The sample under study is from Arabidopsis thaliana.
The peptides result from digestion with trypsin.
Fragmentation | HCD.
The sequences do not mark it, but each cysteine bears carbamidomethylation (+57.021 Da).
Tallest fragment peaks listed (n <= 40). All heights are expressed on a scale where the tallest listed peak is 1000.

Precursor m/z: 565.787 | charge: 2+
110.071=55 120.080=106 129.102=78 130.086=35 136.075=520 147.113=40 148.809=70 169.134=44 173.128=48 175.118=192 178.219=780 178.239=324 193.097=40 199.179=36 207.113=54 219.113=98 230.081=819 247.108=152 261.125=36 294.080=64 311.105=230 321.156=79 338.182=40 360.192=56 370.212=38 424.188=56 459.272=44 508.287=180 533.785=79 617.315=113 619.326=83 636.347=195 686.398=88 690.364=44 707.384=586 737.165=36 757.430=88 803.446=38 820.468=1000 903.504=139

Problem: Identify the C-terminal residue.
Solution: Arginine [R].

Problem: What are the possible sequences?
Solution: {"YM[Oxidation]LAQGLYR": 0.99}

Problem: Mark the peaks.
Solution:
  175.118 y1
  338.182 y2
  508.287 y4
  636.347 y5
  707.384 y6
  820.468 y7
  311.105 b2
  424.188 b3
  321.156 y2-NH3
  803.446 y7-NH3
  903.504 y8-CH4SO
  247.108 b2-CH4SO
  360.192 b3-CH4SO
  533.785 precursor-CH4SO^2
  261.125 int. M[Oxidation]L
  136.075 imm. Y